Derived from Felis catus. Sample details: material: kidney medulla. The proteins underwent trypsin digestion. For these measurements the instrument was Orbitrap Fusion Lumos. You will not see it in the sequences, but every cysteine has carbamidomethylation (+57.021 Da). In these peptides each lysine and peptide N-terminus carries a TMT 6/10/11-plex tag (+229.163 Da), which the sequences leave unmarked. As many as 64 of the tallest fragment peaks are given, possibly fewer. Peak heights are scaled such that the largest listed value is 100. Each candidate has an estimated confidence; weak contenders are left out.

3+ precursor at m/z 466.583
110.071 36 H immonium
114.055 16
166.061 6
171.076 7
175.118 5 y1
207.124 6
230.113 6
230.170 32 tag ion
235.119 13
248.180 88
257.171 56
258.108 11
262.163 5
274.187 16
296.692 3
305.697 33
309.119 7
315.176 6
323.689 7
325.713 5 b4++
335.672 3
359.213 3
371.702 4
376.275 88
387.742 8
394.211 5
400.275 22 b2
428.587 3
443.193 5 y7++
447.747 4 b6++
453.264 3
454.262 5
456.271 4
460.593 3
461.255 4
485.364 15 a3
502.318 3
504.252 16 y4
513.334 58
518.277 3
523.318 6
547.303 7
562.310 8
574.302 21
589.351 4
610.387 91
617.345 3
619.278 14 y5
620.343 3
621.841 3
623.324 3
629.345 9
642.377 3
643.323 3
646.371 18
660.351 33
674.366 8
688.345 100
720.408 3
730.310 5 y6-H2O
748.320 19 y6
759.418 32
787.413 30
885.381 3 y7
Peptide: LGIHEDSQNR (prob. 90%)
Mods: only the fixed ones; Matched intensity: 17%; Bonds covered: 6 of 9; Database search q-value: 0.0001; Protein match: Heat shock protein 90 alpha family class A member 1 (HSP90AA1, A0ABI7XXT9); Species: Felis catus; Order not shown by the fragments: L1-G2, S7-N9